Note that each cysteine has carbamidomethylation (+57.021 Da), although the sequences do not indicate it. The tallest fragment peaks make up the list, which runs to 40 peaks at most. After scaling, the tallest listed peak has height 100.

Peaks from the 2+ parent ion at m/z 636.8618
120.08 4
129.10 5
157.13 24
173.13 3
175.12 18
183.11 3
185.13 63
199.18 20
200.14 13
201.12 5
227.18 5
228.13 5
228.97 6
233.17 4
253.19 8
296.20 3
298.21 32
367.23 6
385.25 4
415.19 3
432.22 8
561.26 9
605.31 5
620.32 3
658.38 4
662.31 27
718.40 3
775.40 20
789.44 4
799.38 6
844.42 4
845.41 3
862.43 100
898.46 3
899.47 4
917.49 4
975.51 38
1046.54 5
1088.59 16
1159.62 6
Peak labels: none made
Potential peptides: no confident match

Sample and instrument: Sample conditions: organism: Metallosphaera javensis; material: whole cells; treatment: none (host monoculture). Digest: trypsin. Instrument: Orbitrap Exploris 480 (fragmentation by HCD).